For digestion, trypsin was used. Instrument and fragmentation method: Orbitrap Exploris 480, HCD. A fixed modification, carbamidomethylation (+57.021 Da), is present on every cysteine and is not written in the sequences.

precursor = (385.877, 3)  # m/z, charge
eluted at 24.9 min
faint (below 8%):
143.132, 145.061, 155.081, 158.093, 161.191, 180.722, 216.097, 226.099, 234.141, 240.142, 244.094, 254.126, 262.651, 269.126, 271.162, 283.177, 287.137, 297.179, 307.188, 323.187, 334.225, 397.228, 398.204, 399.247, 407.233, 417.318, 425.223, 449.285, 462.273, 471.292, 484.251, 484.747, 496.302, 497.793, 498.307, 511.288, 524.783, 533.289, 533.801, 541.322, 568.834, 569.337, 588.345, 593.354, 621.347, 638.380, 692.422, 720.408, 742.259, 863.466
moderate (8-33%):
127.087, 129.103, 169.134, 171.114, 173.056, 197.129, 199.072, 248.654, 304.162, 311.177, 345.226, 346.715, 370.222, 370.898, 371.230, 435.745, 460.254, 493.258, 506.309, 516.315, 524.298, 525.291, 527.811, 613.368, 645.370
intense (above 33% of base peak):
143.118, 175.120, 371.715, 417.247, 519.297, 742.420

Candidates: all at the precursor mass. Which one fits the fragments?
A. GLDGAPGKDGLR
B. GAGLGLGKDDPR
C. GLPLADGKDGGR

Candidate A, GLDGAPGKDGLR. Matched fragment ions of the b and y series: 12 for A, 1 for B and 3 for C.

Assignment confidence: near certain
Ions assigned:
* 143.118 = a2
* 158.093 = y1-NH3
* 171.114 = b2
* 175.120 = y1
* 244.094 = int DGA
* 283.177 = int PGK
* 323.187 = y6++
* 345.226 = y3
* 371.715 = y7++
* 398.204 = int PGKD
* 407.233 = y8++
* 435.745 = y9++
* 460.254 = y4
* 484.251 = y10-H2O++
* 484.747 = y10-NH3++
* 493.258 = y10++
* 588.345 = y5
* 645.370 = y6
* 742.420 = y7